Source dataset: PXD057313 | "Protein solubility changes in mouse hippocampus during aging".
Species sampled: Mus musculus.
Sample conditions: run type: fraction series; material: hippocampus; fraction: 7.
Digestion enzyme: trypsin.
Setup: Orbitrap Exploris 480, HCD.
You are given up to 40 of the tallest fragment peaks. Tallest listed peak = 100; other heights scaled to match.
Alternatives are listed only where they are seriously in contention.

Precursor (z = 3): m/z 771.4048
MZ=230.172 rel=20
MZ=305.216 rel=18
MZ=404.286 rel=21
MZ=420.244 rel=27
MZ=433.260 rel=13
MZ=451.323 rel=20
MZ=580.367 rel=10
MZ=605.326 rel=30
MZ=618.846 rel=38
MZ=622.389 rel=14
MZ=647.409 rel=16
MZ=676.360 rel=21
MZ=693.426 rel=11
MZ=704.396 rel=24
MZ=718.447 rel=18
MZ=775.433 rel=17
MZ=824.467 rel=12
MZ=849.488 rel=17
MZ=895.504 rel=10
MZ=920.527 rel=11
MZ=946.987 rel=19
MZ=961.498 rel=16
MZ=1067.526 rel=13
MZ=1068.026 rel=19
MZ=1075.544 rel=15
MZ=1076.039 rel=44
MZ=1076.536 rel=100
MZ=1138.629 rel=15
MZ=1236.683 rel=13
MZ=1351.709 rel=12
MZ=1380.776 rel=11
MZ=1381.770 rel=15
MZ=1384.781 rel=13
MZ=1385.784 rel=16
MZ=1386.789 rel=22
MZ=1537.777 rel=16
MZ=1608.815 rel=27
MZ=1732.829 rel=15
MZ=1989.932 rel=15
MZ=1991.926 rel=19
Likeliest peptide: [TMTpro]-DGQVAADDLEEEREK[TMTpro] [99%]
Molecular formula: C84[13C]14H160N22[15N]4O37; Theoretical neutral mass: 2311.1789 Da; Mass error: +5.9 ppm; Matched intensity: 42%; Observed mass: 2311.193 Da
Fragment assignments:
MZ=230.172 rel=20 label=none
MZ=305.216 rel=18 label=cleaved tag
MZ=404.286 rel=21 label=none
MZ=420.244 rel=27 label=b(1)
MZ=433.260 rel=13 label=y(4)^2
MZ=451.323 rel=20 label=y(1)
MZ=580.367 rel=10 label=y(2)
MZ=605.326 rel=30 label=b(3)
MZ=618.846 rel=38 label=y(7)^2
MZ=622.389 rel=14 label=none
MZ=647.409 rel=16 label=none
MZ=676.360 rel=21 label=y(8)^2
MZ=693.426 rel=11 label=none
MZ=704.396 rel=24 label=b(4)
MZ=718.447 rel=18 label=none
MZ=775.433 rel=17 label=b(5)
MZ=824.467 rel=12 label=none
MZ=849.488 rel=17 label=none
MZ=895.504 rel=10 label=none
MZ=920.527 rel=11 label=none
MZ=946.987 rel=19 label=y(14)^2
MZ=961.498 rel=16 label=b(7)
MZ=1067.526 rel=13 label=none
MZ=1068.026 rel=19 label=none
MZ=1075.544 rel=15 label=none
MZ=1076.039 rel=44 label=none
MZ=1076.536 rel=100 label=none
MZ=1138.629 rel=15 label=none
MZ=1236.683 rel=13 label=y(7)
MZ=1351.709 rel=12 label=y(8)
MZ=1380.776 rel=11 label=none
MZ=1381.770 rel=15 label=none
MZ=1384.781 rel=13 label=none
MZ=1385.784 rel=16 label=none
MZ=1386.789 rel=22 label=none
MZ=1537.777 rel=16 label=y(10)
MZ=1608.815 rel=27 label=y(11)
MZ=1732.829 rel=15 label=b(13)
MZ=1989.932 rel=15 label=none
MZ=1991.926 rel=19 label=none